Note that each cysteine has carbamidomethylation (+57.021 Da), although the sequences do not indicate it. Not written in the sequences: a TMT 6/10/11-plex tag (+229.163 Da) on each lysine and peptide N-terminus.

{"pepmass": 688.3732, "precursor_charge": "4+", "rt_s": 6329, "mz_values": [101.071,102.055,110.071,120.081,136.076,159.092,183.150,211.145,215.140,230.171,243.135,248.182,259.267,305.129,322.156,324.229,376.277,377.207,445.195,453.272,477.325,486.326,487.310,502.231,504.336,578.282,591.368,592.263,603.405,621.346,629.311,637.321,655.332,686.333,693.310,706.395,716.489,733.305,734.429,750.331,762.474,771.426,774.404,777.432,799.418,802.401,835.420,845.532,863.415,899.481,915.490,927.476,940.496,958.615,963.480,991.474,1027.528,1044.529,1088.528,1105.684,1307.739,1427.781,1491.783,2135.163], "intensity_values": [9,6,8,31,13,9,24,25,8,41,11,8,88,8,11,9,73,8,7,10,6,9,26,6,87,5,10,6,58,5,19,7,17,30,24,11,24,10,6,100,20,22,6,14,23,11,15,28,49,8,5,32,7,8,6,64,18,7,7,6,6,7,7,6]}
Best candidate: M(+15.99)SNDGLQPLIESDFIEIVQK
Reliability: 99%
Could also be: n/a
Modifications: oxidation on M1; Molecular formula: C116[13C]8H202N26[15N]2O39S; Calculated mass: 2749.4614 Da; Share of listed intensity explained: 73%; Backbone bonds with an ion: 15 of 19; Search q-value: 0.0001; Protein's organism: Bacillus subtilis; Precursor neutral mass: 2749.464 Da; Order taken from the database: S2-N3, L9-E11, S12-D13
Explained peaks: 750.33 b5 | 504.34 y2 | 376.28 y1 | 991.47 b7 | 603.41 y3 | 863.42 b6 | 230.17 whole tag | 927.48 b7-64 | 120.08 immonium F | 686.33 b5-64 | 845.53 y5 | 487.31 y2-17 | 211.15 int PL | 693.31 b4 | 183.15 int PL-28 | 716.49 y4 | 799.42 b6-64 | 629.31 b4-64 | 655.33 int PLIESD | 835.42 a6 | 243.14 int IE | 733.31 b5-17 | 453.27 int PLIE | 486.33 y2-18 | 101.07 immonium Q | 324.23 int PLI | 958.62 y6 | 377.21 b1 | 215.14 int IE-28 | 445.20 int IESD | 1088.53 b8 | 1105.68 y7 | 102.06 immonium E | 963.48 a7 | 1307.74 y9 | 578.28 b3

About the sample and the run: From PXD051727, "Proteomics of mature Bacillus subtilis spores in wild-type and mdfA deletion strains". The origin of the sample is Bacillus subtilis PY79. Sample conditions: strain: PY79; material: mature spores; extract: high pH reversed-phase peptide fraction; fraction: 4. Protein cleavage by trypsin. Mass spectrometer: Orbitrap Fusion.